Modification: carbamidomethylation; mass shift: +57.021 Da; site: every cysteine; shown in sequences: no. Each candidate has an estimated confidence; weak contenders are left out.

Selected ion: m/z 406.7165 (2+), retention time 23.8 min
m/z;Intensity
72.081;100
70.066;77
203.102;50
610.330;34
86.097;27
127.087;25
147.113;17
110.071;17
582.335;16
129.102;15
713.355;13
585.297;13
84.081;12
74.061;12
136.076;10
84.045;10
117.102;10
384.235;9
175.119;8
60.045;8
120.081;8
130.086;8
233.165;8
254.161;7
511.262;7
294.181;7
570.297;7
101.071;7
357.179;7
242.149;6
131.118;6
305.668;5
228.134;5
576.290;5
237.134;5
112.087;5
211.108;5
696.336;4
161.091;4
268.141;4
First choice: VQRPEPS [0.80]; another sequence or form [0.20]
What each peak is:
mz,ion
203.102,y2
585.297,y5
713.355,y6
357.179,y6++
228.134,b2
384.235,b3
610.330,b5
305.668,b5++
696.336,y6-NH3
211.108,b2-NH3
582.335,a5
254.161,int RP
511.262,int QRPE
60.045,immonium S
70.066,immonium P
72.081,immonium V
84.045,immonium E-H2O
101.071,immonium Q
112.087,immonium R-NH3

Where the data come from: Organism(s): Mus musculus. Conditions of this sample: genotype: wild type. Digestion of the proteins employed trypsin. For these measurements the instrument was Q Exactive Plus and fragmentation was done by HCD.